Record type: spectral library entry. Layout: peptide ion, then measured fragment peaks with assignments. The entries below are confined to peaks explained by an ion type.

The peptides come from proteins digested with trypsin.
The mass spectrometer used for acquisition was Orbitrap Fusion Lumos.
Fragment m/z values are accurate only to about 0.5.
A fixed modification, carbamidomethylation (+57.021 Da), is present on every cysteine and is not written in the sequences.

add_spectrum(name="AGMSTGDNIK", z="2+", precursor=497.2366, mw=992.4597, ions=[
    (104.12, 70, "immonium M"),
    (129.11, 22, "b2"),
    (147.14, 12, "y1"),
    (260.17, 12, "b3 or y2"),
    (329.28, 7, "b4-H2O"),
    (347.17, 5, "b4"),
    (374.31, 13, "y3"),
    (488.40, 13, "precursor-H2O 2+"),
    (546.33, 36, "y5"),
    (647.37, 51, "y6"),
    (734.42, 100, "y7"),
    (735.40, 11, "y7 13C"),
    (865.44, 10, "y8"),
    (922.47, 17, "y9")
])
P(correct): 99%

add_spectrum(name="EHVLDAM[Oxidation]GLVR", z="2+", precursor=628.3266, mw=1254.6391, ions=[
    (110.12, 19, "immonium H"),
    (175.24, 21, "y1"),
    (249.12, 78, "b2-H2O"),
    (267.17, 100, "b2"),
    (348.27, 43, "b3-H2O"),
    (366.25, 69, "b3"),
    (444.30, 15, "y4"),
    (461.30, 10, "b4-H2O"),
    (479.39, 9, "b4"),
    (563.95, 28, "y10 2+"),
    (576.27, 12, "b5-H2O"),
    (591.31, 11, "y5"),
    (619.47, 57, "precursor-H2O 2+"),
    (662.37, 26, "y6"),
    (777.41, 43, "y7"),
    (890.50, 76, "y8"),
    (891.57, 9, "y8 13C"),
    (989.58, 53, "y9")
])
P(correct): 99%

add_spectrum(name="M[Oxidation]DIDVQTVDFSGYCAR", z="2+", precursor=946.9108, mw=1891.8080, ions=[
    (136.22, 18, "immonium Y"),
    (175.16, 51, "y1"),
    (229.15, 32, "y2-NH3"),
    (246.26, 31, "y2"),
    (263.09, 83, "b2"),
    (348.20, 28, "a3"),
    (376.19, 89, "b3"),
    (406.23, 22, "y3"),
    (491.17, 91, "b4"),
    (562.28, 36, "a5"),
    (590.20, 28, "b5"),
    (626.28, 30, "y5"),
    (696.31, 17, "y6-NH3"),
    (713.33, 49, "y6"),
    (860.34, 79, "y7"),
    (937.84, 23, "precursor-H2O 2+"),
    (975.41, 100, "y8"),
    (1074.49, 65, "y9"),
    (1175.47, 75, "y10"),
    (1286.66, 18, "y11-NH3"),
    (1303.53, 37, "y11"),
    (1517.63, 20, "y13")
])
P(correct): 99%

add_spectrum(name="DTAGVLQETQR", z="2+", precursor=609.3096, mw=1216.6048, ions=[
    (175.15, 33, "y1"),
    (189.15, 49, "a2"),
    (217.14, 88, "b2"),
    (270.21, 32, "b3-H2O"),
    (288.20, 22, "b3"),
    (345.17, 57, "b4"),
    (404.26, 26, "y3"),
    (444.28, 20, "b5"),
    (515.30, 29, "y4-H2O"),
    (533.29, 28, "y4"),
    (600.45, 75, "precursor-H2O 2+"),
    (661.34, 50, "y5"),
    (774.43, 100, "y6"),
    (873.50, 19, "y7"),
    (930.50, 44, "y8"),
    (1001.53, 23, "y9")
])
P(correct): 99%

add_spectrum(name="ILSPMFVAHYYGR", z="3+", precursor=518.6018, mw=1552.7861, ions=[
    (104.17, 15, "immonium M"),
    (110.08, 7, "immonium H"),
    (120.13, 16, "immonium F"),
    (136.20, 8, "immonium Y"),
    (157.13, 19, "y1-H2O"),
    (175.20, 7, "y1"),
    (199.24, 100, "a2"),
    (227.26, 54, "b2"),
    (232.24, 7, "y2"),
    (314.28, 12, "b3"),
    (348.28, 15, "y5 2+"),
    (383.81, 10, "y6 2+"),
    (395.28, 17, "y3"),
    (414.27, 22, "y10 3+"),
    (433.33, 12, "y7 2+"),
    (506.92, 40, "y8 2+"),
    (558.31, 35, "y4"),
    (572.40, 34, "y9 2+"),
    (620.93, 85, "y10 2+"),
    (655.55, 8, "y11-H2O 2+"),
    (664.48, 82, "y11 2+"),
    (695.35, 47, "y5"),
    (696.39, 10, "y5 13C"),
    (721.10, 8, "y12 2+"),
    (766.41, 76, "y6"),
    (767.40, 13, "y6 13C"),
    (865.42, 50, "y7"),
    (866.45, 9, "y7 13C"),
    (1012.56, 42, "y8"),
    (1013.63, 11, "y8 13C"),
    (1143.55, 16, "y9")
])
P(correct): 99%